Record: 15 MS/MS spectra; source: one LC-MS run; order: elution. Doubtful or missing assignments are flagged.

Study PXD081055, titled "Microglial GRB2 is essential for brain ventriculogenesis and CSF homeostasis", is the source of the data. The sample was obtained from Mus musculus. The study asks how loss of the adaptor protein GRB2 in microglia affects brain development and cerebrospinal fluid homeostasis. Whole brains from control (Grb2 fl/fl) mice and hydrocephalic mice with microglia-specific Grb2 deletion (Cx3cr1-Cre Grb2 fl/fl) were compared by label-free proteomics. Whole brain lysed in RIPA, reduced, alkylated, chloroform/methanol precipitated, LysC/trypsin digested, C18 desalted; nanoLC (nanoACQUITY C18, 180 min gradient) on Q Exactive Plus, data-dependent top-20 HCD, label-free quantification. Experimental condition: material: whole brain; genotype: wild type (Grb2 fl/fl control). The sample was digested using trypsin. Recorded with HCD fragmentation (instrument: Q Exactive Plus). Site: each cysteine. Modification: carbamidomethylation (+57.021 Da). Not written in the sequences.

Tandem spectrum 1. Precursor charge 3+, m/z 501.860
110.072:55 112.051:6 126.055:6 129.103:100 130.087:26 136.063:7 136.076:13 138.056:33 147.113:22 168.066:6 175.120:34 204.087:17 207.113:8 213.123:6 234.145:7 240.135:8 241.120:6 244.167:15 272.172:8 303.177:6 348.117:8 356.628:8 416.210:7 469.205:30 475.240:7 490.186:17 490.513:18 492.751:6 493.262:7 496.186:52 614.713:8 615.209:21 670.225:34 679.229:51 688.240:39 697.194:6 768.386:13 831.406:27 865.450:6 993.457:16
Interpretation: KEEEEEEEEASK + a calcium ion in place of two protons (+37.947 Da) (site open)
Confidence in the match: about even
Runners-up: none found
Marked peaks:
110.072 55 n/a
112.051 6 n/a
126.055 6 n/a
129.103 100 y1-18
130.087 26 y1-17
136.063 7 n/a
136.076 13 n/a
138.056 33 n/a
147.113 22 y1
168.066 6 n/a
175.120 34 n/a
204.087 17 n/a
207.113 8 n/a
213.123 6 n/a
234.145 7 y2
240.135 8 b2-18
241.120 6 b2-17
244.167 15 n/a
272.172 8 n/a
303.177 6 n/a
348.117 8 n/a
356.628 8 n/a
416.210 7 y4-18
469.205 30 n/a
475.240 7 n/a
490.186 17 n/a
490.513 18 n/a
492.751 6 n/a
493.262 7 n/a
496.186 52 p-17^3
614.713 8 y10-18^2
615.209 21 y10-17^2
670.225 34 b11-18^2
679.229 51 b11^2
688.240 39 y11^2
697.194 6 n/a
768.386 13 n/a
831.406 27 n/a
865.450 6 n/a
993.457 16 n/a

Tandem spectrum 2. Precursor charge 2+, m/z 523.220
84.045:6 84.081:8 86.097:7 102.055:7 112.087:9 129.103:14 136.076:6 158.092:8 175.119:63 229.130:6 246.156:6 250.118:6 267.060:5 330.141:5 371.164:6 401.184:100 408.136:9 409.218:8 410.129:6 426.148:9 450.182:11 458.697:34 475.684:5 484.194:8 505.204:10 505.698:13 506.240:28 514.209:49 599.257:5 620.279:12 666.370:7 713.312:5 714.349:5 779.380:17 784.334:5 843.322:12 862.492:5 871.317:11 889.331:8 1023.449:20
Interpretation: EDAANNYAR with a sodium ion in place of a proton (+21.982 Da) (unlocalised)
Confidence in the match: highly likely
Runners-up: none found
Marked peaks:
84.045 6 n/a
84.081 8 n/a
86.097 7 n/a
102.055 7 n/a
112.087 9 R-17 immonium
129.103 14 n/a
136.076 6 Y immonium
158.092 8 y1-17
175.119 63 y1
229.130 6 y2-17
246.156 6 y2
250.118 6 n/a
267.060 5 b2
330.141 5 n/a
371.164 6 n/a
401.184 100 n/a
408.136 9 n/a
409.218 8 y3
410.129 6 n/a
426.148 9 n/a
450.182 11 n/a
458.697 34 n/a
475.684 5 n/a
484.194 8 n/a
505.204 10 n/a
505.698 13 n/a
506.240 28 y4-17
514.209 49 p-18^2
599.257 5 n/a
620.279 12 y5-17
666.370 7 n/a
713.312 5 n/a
714.349 5 n/a
779.380 17 y7
784.334 5 n/a
843.322 12 a8
862.492 5 n/a
871.317 11 b8
889.331 8 n/a
1023.449 20 n/a

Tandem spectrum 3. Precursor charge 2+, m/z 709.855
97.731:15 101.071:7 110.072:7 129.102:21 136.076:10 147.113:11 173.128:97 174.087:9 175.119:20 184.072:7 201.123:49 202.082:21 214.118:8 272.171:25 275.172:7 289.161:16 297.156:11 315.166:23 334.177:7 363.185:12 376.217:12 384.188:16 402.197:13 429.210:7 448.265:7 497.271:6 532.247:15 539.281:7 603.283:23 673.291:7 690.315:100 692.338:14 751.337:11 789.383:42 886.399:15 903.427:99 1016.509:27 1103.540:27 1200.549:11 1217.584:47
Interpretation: SLGGSLGSRGGGGGGGGK with an M+1 precursor
Confidence in the match: about even
Runners-up: SLGGLSGSRGGGGGGGGK with an M+1 precursor [less likely]
Marked peaks under the best match:
97.731 15 n/a
101.071 7 n/a
110.072 7 n/a
129.102 21 y1-18
136.076 10 n/a
147.113 11 y1
173.128 97 a2
174.087 9 n/a
175.119 20 n/a
184.072 7 int. GGS-18
201.123 49 b2
202.082 21 int. GGS
214.118 8 n/a
272.171 25 n/a
275.172 7 n/a
289.161 16 n/a
297.156 11 b4-18
315.166 23 b4
334.177 7 n/a
363.185 12 n/a
376.217 12 n/a
384.188 16 b5-18
402.197 13 b5
429.210 7 n/a
448.265 7 n/a
497.271 6 b6-18
532.247 15 n/a
539.281 7 n/a
603.283 23 y9
673.291 7 n/a
690.315 100 n/a
692.338 14 n/a
751.337 11 n/a
789.383 42 n/a
886.399 15 y12-17
903.427 99 y12
1016.509 27 y13
1103.540 27 y14
1200.549 11 y16-17
1217.584 47 y16

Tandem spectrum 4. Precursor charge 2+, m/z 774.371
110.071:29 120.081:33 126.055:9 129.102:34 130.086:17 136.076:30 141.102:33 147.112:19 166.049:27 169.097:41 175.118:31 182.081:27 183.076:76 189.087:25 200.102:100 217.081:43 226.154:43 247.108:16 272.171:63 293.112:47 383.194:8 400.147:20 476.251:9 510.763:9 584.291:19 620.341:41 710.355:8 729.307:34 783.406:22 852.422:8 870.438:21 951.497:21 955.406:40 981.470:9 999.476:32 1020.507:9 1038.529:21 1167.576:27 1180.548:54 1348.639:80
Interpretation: AQPAPKPEPSFSEY
Confidence in the match: highly likely
Runners-up: none found
Theoretical neutral mass: 1546.7304 Da; Backbone bonds with an ion: 5 of 13; Termini: one end was not made by the enzyme; Order not fixed by the main ion series: A1-Q2, P3-A4, P5-K6, P7-E8, P9-E13
Marked peaks:
110.071 29 n/a
120.081 33 F immonium
126.055 9 n/a
129.102 34 n/a
130.086 17 n/a
136.076 30 Y immonium
141.102 33 int. PA-28
147.112 19 n/a
166.049 27 n/a
169.097 41 int. PA
175.118 31 n/a
182.081 27 y1
183.076 76 b2-17
189.087 25 int. SE-28
200.102 100 b2
217.081 43 int. SE
226.154 43 int. PK
247.108 16 n/a
272.171 63 n/a
293.112 47 y2-18
383.194 8 n/a
400.147 20 n/a
476.251 9 n/a
510.763 9 n/a
584.291 19 n/a
620.341 41 int. PAPKPE
710.355 8 n/a
729.307 34 y6
783.406 22 n/a
852.422 8 n/a
870.438 21 n/a
951.497 21 n/a
955.406 40 y8
981.470 9 n/a
999.476 32 n/a
1020.507 9 n/a
1038.529 21 n/a
1167.576 27 n/a
1180.548 54 y10
1348.639 80 y12

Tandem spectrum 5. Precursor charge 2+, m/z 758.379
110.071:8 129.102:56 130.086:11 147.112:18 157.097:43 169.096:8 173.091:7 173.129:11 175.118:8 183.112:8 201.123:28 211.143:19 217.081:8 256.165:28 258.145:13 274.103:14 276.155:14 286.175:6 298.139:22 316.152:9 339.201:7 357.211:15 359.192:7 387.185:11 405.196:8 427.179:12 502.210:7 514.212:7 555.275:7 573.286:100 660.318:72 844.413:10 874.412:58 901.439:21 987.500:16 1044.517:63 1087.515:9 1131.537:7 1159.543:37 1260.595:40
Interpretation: GVVTN(+0.98)GLDVSPAEEK
Confidence in the match: almost certain
Runners-up: none found
Theoretical neutral mass: 1514.7464 Da; Backbone bonds with an ion: 11 of 14; Order not fixed by the main ion series: G1-V2, D8-V9, P11-A12
Marked peaks:
110.071 8 n/a
129.102 56 a2
130.086 11 y1-17
147.112 18 y1
157.097 43 b2
169.096 8 int. PA
173.091 7 n/a
173.129 11 int. VT-28
175.118 8 n/a
183.112 8 int. VT-18
201.123 28 int. VT
211.143 19 n/a
217.081 8 int. TN(+0.98)
256.165 28 b3
258.145 13 y2-18
274.103 14 int. TN(+0.98)G
276.155 14 y2
286.175 6 n/a
298.139 22 int. PAE
316.152 9 int. VTN(+0.98)
339.201 7 b4-18
357.211 15 b4
359.192 7 n/a
387.185 11 y3-18
405.196 8 y3
427.179 12 int. PAEE
502.210 7 n/a
514.212 7 n/a
555.275 7 y5-18
573.286 100 y5
660.318 72 y6
844.413 10 n/a
874.412 58 y8
901.439 21 n/a
987.500 16 y9
1044.517 63 y10
1087.515 9 n/a
1131.537 7 n/a
1159.543 37 y11
1260.595 40 y12

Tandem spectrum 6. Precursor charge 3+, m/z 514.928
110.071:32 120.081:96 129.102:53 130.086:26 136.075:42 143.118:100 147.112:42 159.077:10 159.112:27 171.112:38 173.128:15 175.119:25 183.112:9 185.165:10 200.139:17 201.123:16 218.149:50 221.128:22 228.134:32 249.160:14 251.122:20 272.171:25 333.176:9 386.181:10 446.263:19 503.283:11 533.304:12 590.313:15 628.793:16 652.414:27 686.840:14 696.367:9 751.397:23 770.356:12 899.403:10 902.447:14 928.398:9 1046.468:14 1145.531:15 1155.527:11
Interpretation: AVVQVFEGTSGIDAK plus a sodium ion in place of a proton (+21.982 Da), site not determined
Confidence in the match: highly likely
Runners-up: none found
Marked peaks:
110.071 32 n/a
120.081 96 F immonium
129.102 53 y1-18
130.086 26 y1-17
136.075 42 n/a
143.118 100 a2
147.112 42 y1
159.077 10 int. GT
159.112 27 n/a
171.112 38 b2
173.128 15 n/a
175.119 25 n/a
183.112 9 n/a
185.165 10 n/a
200.139 17 y2-18
201.123 16 y2-17
218.149 50 y2
221.128 22 n/a
228.134 32 int. VQ
249.160 14 n/a
251.122 20 n/a
272.171 25 n/a
333.176 9 y3
386.181 10 n/a
446.263 19 y4
503.283 11 y5
533.304 12 n/a
590.313 15 y6
628.793 16 y12-17^2
652.414 27 n/a
686.840 14 y13^2
696.367 9 n/a
751.397 23 n/a
770.356 12 n/a
899.403 10 y9
902.447 14 n/a
928.398 9 n/a
1046.468 14 y10
1145.531 15 y11
1155.527 11 n/a

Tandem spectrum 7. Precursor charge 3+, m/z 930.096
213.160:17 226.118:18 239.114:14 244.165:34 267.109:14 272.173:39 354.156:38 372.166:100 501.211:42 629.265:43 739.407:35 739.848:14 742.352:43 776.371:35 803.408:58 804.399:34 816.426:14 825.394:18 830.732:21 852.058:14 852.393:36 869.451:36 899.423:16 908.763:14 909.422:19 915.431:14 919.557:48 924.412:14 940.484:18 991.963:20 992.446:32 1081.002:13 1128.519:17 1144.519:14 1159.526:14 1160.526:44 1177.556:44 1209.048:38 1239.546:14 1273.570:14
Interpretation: AYHEQLSVAEITNACFEPANQM(+15.99)VK with a sodium ion in place of a proton (+21.982 Da) (unlocalised)
Confidence in the match: about even
Runners-up: none found
Marked peaks:
213.160 17 n/a
226.118 18 n/a
239.114 14 n/a
244.165 34 n/a
267.109 14 n/a
272.173 39 n/a
354.156 38 b3-18
372.166 100 b3
501.211 42 b4
629.265 43 b5
739.407 35 y7-64
739.848 14 b13^2
742.352 43 b6
776.371 35 n/a
803.408 58 y7
804.399 34 n/a
816.426 14 n/a
825.394 18 n/a
830.732 21 n/a
852.058 14 y22^3
852.393 36 y22^3 iso1
869.451 36 n/a
899.423 16 n/a
908.763 14 p-64^3
909.422 19 n/a
915.431 14 y8-17
919.557 48 n/a
924.412 14 p-17^3
940.484 18 n/a
991.963 20 n/a
992.446 32 n/a
1081.002 13 n/a
1128.519 17 n/a
1144.519 14 y20^2
1159.526 14 n/a
1160.526 44 n/a
1177.556 44 n/a
1209.048 38 y21^2
1239.546 14 y10
1273.570 14 n/a

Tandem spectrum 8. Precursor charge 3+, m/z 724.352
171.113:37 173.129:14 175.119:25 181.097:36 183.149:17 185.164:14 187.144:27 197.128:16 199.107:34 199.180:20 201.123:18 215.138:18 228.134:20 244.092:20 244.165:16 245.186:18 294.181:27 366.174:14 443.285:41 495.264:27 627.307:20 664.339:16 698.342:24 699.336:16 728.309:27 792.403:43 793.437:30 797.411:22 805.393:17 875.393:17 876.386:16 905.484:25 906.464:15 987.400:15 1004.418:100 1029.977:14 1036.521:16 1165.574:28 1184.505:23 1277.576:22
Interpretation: LGTEEFPLIDQTFYPNHK plus a sodium ion in place of a proton (+21.982 Da), site not determined
Confidence in the match: about even
Runners-up: none found
Marked peaks:
171.113 37 b2
173.129 14 n/a
175.119 25 n/a
181.097 36 n/a
183.149 17 n/a
185.164 14 n/a
187.144 27 n/a
197.128 16 n/a
199.107 34 n/a
199.180 20 n/a
201.123 18 n/a
215.138 18 n/a
228.134 20 n/a
244.092 20 n/a
244.165 16 a3
245.186 18 n/a
294.181 27 n/a
366.174 14 n/a
443.285 41 n/a
495.264 27 y4
627.307 20 n/a
664.339 16 n/a
698.342 24 n/a
699.336 16 y11^2
728.309 27 n/a
792.403 43 n/a
793.437 30 n/a
797.411 22 n/a
805.393 17 y6
875.393 17 n/a
876.386 16 n/a
905.484 25 n/a
906.464 15 y7
987.400 15 n/a
1004.418 100 n/a
1029.977 14 n/a
1036.521 16 n/a
1165.574 28 n/a
1184.505 23 n/a
1277.576 22 n/a

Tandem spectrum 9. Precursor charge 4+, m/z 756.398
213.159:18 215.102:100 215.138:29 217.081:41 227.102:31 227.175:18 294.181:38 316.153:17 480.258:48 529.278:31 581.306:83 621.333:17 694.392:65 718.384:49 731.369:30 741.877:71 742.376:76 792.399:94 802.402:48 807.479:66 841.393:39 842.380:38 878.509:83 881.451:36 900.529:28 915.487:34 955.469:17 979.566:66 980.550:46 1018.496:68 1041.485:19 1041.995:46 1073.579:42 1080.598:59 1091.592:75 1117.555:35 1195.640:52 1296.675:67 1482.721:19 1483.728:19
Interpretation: HIADLAGNPEVILPVPAFNVIN(+0.98)GGSHAGNK
Confidence in the match: about even
Runners-up: HIADLAGNPEVILPVPAFNVINGGSHAGN(+0.98)K [less likely]
Marked peaks under the best match:
213.159 18 n/a
215.102 100 n/a
215.138 29 n/a
217.081 41 n/a
227.102 31 n/a
227.175 18 n/a
294.181 38 n/a
316.153 17 n/a
480.258 48 n/a
529.278 31 n/a
581.306 83 n/a
621.333 17 b6
694.392 65 n/a
718.384 49 n/a
731.369 30 n/a
741.877 71 n/a
742.376 76 y15^2
792.399 94 b8
802.402 48 n/a
807.479 66 n/a
841.393 39 n/a
842.380 38 y9
878.509 83 n/a
881.451 36 n/a
900.529 28 n/a
915.487 34 n/a
955.469 17 y10
979.566 66 n/a
980.550 46 n/a
1018.496 68 b10
1041.485 19 n/a
1041.995 46 n/a
1073.579 42 n/a
1080.598 59 n/a
1091.592 75 n/a
1117.555 35 b11
1195.640 52 n/a
1296.675 67 n/a
1482.721 19 n/a
1483.728 19 y15

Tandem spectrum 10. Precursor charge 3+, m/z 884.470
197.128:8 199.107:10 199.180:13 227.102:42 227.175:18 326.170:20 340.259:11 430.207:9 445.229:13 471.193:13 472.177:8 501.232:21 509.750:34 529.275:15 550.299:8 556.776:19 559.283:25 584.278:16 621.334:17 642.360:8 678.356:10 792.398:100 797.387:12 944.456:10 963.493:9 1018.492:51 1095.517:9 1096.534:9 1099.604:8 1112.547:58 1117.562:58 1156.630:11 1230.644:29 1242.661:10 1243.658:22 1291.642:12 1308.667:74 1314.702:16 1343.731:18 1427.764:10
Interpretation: HIADLAGNPEVILPVPAFNVINGGSH
Confidence in the match: almost certain
Runners-up: none found
Theoretical neutral mass: 2650.3867 Da; Backbone bonds with an ion: 14 of 25; Termini: one end was not made by the enzyme; Order not fixed by the main ion series: H1-L5, P14-V15, P16-A17, N19-V20, N22-H26
Marked peaks:
197.128 8 int. PV
199.107 10 int. PE-28
199.180 13 int. IL-28
227.102 42 int. PE
227.175 18 int. IL
326.170 20 int. PEV
340.259 11 n/a
430.207 9 int. PAFN
445.229 13 b9^2
471.193 13 y5
472.177 8 n/a
501.232 21 b10-17^2
509.750 34 b10^2
529.275 15 int. PAFNV
550.299 8 b5
556.776 19 y11^2
559.283 25 b11^2
584.278 16 y6
621.334 17 b6
642.360 8 int. PAFNVI
678.356 10 b7
792.398 100 b8
797.387 12 y8
944.456 10 y9
963.493 9 n/a
1018.492 51 b10
1095.517 9 y11-17
1096.534 9 n/a
1099.604 8 n/a
1112.547 58 y11
1117.562 58 b11
1156.630 11 n/a
1230.644 29 b12
1242.661 10 n/a
1243.658 22 n/a
1291.642 12 y13-17
1308.667 74 y13
1314.702 16 n/a
1343.731 18 b13
1427.764 10 n/a

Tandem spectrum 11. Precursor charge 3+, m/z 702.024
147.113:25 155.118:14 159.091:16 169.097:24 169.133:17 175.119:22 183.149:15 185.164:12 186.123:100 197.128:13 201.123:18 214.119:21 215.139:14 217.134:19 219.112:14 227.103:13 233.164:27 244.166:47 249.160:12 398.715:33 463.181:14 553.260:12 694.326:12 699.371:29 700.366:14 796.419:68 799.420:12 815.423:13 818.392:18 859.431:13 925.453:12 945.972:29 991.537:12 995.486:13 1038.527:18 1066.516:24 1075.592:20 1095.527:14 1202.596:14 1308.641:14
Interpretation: NVFDEAILAALEPPETQPK and a sodium ion in place of a proton (+21.982 Da), position not fixed by the fragments
Confidence in the match: about even
Runners-up: none found
Marked peaks:
147.113 25 y1
155.118 14 n/a
159.091 16 n/a
169.097 24 n/a
169.133 17 n/a
175.119 22 n/a
183.149 15 n/a
185.164 12 n/a
186.123 100 a2
197.128 13 n/a
201.123 18 n/a
214.119 21 b2
215.139 14 n/a
217.134 19 n/a
219.112 14 n/a
227.103 13 int. EP
233.164 27 n/a
244.166 47 y2
249.160 12 n/a
398.715 33 y7^2
463.181 14 n/a
553.260 12 int. PPETQ
694.326 12 n/a
699.371 29 y6
700.366 14 n/a
796.419 68 y7
799.420 12 n/a
815.423 13 n/a
818.392 18 n/a
859.431 13 n/a
925.453 12 y8
945.972 29 y17^2
991.537 12 n/a
995.486 13 b9
1038.527 18 y9
1066.516 24 b10
1075.592 20 n/a
1095.527 14 n/a
1202.596 14 n/a
1308.641 14 b12

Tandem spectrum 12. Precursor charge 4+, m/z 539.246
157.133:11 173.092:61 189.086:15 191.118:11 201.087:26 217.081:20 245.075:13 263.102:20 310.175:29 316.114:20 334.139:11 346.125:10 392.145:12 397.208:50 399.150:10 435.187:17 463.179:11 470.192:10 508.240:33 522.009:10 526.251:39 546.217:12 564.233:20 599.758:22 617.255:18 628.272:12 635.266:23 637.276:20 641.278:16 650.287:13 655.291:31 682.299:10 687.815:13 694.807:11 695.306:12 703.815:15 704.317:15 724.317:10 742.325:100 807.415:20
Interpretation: TAFDEAIAELDTLSEESYK + a sodium ion in place of a proton (+21.982 Da) (site open)
Confidence in the match: highly likely
Runners-up: none found
Marked peaks:
157.133 11 n/a
173.092 61 b2
189.086 15 int. SE-28
191.118 11 n/a
201.087 26 int. EA
217.081 20 int. SE
245.075 13 int. DE
263.102 20 int. FD
310.175 29 y2
316.114 20 int. DEA
334.139 11 int. AFD
346.125 10 int. SEE
392.145 12 int. FDE
397.208 50 y3
399.150 10 n/a
435.187 17 b4
463.179 11 int. AFDE
470.192 10 n/a
508.240 33 y4-18
522.009 10 n/a
526.251 39 y4
546.217 12 b5-18
564.233 20 b5
599.758 22 n/a
617.255 18 b6-18
628.272 12 n/a
635.266 23 b6
637.276 20 y5-18
641.278 16 n/a
650.287 13 n/a
655.291 31 y5
682.299 10 n/a
687.815 13 n/a
694.807 11 y12-18^2
695.306 12 y12-17^2
703.815 15 y12^2
704.317 15 y12^2 iso1
724.317 10 y6-18
742.325 100 y6
807.415 20 n/a

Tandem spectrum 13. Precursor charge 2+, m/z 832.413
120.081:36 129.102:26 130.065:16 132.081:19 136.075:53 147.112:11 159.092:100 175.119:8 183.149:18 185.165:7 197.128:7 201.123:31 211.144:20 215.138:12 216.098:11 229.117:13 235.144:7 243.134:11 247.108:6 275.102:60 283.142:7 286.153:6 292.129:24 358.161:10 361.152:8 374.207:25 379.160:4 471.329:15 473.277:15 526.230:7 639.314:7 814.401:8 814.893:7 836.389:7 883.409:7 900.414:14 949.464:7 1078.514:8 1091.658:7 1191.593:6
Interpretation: YSQFINFPIYVWS
Confidence in the match: highly likely
Runners-up: none found
Theoretical neutral mass: 1662.8082 Da; Backbone bonds with an ion: 5 of 12; Termini: one end was not made by the enzyme; Order not fixed by the main ion series: Y1-Q3, N6-F7, P8-V11, W12-S13
Marked peaks:
120.081 36 F immonium
129.102 26 n/a
130.065 16 n/a
132.081 19 n/a
136.075 53 Y immonium
147.112 11 n/a
159.092 100 W immonium
175.119 8 n/a
183.149 18 n/a
185.165 7 n/a
197.128 7 n/a
201.123 31 n/a
211.144 20 n/a
215.138 12 n/a
216.098 11 n/a
229.117 13 n/a
235.144 7 n/a
243.134 11 n/a
247.108 6 n/a
275.102 60 n/a
283.142 7 n/a
286.153 6 n/a
292.129 24 y2
358.161 10 n/a
361.152 8 b3-18
374.207 25 int. PIY
379.160 4 b3
471.329 15 n/a
473.277 15 int. PIYV
526.230 7 b4
639.314 7 b5
814.401 8 n/a
814.893 7 n/a
836.389 7 n/a
883.409 7 b7-17
900.414 14 b7
949.464 7 n/a
1078.514 8 n/a
1091.658 7 n/a
1191.593 6 n/a

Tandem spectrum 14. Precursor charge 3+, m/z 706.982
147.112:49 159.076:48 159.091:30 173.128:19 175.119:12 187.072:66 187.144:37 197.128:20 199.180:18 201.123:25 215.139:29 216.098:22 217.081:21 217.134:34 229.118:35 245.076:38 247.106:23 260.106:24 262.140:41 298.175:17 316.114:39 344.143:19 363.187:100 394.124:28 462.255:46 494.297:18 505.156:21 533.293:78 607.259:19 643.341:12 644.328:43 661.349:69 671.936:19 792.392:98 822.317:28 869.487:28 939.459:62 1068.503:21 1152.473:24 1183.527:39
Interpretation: GEEYDDLLDEFMQAVTDK with an M+1 precursor
Confidence in the match: almost certain
Runners-up: none found
Theoretical neutral mass: 2116.9147 Da; Backbone bonds with an ion: 13 of 17; Order not fixed by the main ion series: G1-E2, Y4-L7
Marked peaks:
147.112 49 y1
159.076 48 a2
159.091 30 n/a
173.128 19 int. VT-28
175.119 12 n/a
187.072 66 b2
187.144 37 n/a
197.128 20 n/a
199.180 18 n/a
201.123 25 int. VT
215.139 29 n/a
216.098 22 n/a
217.081 21 int. TD
217.134 34 n/a
229.118 35 int. DL
245.076 38 int. DE
247.106 23 n/a
260.106 24 int. MQ
262.140 41 y2
298.175 17 n/a
316.114 39 b3
344.143 19 int. DDL
363.187 100 y3
394.124 28 int. YDD
462.255 46 y4
494.297 18 n/a
505.156 21 n/a
533.293 78 y5
607.259 19 n/a
643.341 12 y6-18
644.328 43 y6-17
661.349 69 y6
671.936 19 n/a
792.392 98 y7
822.317 28 b7
869.487 28 n/a
939.459 62 y8
1068.503 21 y9
1152.473 24 n/a
1183.527 39 y10

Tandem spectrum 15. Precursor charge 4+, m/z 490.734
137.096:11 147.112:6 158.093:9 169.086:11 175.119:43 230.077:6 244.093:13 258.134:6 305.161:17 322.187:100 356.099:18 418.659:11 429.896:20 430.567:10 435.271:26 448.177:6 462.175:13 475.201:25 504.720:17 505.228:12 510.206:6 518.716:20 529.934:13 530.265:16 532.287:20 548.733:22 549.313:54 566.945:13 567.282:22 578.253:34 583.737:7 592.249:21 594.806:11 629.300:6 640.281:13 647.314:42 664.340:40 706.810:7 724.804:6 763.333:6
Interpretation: DQEGQDVLLFIDNIFR with a calcium ion in place of two protons (+37.947 Da) (unlocalised)
Confidence in the match: about even
Runners-up: none found
Marked peaks:
137.096 11 n/a
147.112 6 n/a
158.093 9 y1-17
169.086 11 n/a
175.119 43 y1
230.077 6 int. DN
244.093 13 b2
258.134 6 n/a
305.161 17 y2-17
322.187 100 y2
356.099 18 n/a
418.659 11 n/a
429.896 20 n/a
430.567 10 n/a
435.271 26 y3
448.177 6 n/a
462.175 13 n/a
475.201 25 n/a
504.720 17 n/a
505.228 12 n/a
510.206 6 n/a
518.716 20 n/a
529.934 13 n/a
530.265 16 n/a
532.287 20 y4-17
548.733 22 n/a
549.313 54 y4
566.945 13 n/a
567.282 22 n/a
578.253 34 n/a
583.737 7 n/a
592.249 21 n/a
594.806 11 n/a
629.300 6 n/a
640.281 13 n/a
647.314 42 y5-17
664.340 40 y5
706.810 7 n/a
724.804 6 n/a
763.333 6 n/a